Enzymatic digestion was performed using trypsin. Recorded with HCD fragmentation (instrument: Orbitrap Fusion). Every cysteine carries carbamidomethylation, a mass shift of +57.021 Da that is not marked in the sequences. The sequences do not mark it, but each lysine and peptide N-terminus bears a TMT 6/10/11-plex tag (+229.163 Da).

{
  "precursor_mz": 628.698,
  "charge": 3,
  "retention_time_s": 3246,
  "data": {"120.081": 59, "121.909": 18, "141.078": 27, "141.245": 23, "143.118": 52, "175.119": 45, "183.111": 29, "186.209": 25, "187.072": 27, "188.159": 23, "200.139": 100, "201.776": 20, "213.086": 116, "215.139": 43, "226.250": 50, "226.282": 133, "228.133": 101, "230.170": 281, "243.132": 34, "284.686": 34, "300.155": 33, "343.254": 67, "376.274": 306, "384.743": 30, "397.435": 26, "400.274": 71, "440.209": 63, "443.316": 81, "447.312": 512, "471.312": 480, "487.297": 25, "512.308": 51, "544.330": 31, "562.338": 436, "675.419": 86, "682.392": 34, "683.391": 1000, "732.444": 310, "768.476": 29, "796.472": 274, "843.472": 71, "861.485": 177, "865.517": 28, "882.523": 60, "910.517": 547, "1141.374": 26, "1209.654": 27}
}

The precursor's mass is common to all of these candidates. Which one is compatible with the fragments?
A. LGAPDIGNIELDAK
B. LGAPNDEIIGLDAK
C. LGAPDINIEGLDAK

Result: C, LGAPDINIEGLDAK. Matches (b and y ions) = 10 for A, 10 for B and 13 for C.

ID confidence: firm, 99%
Annotated peaks: 376.274 -> y1; 447.312 -> y2; 562.338 -> y3; 675.419 -> y4; 732.444 -> y5; 861.485 -> y6; 343.254 -> b1; 400.274 -> b2; 471.312 -> b3; 683.391 -> b5; 796.472 -> b6; 910.517 -> b7; 1209.654 -> b10; 544.330 -> y3-H2O; 843.472 -> y6-H2O; 443.316 -> a3; 768.476 -> a6; 882.523 -> a7; 187.072 -> internal EG; 200.139 -> internal IN-CO; 213.086 -> internal PD; 215.139 -> internal IE-CO; 228.133 -> internal IN; 243.132 -> internal IE; 300.155 -> internal IEG; 440.209 -> internal PDIN; 230.170 -> tag ion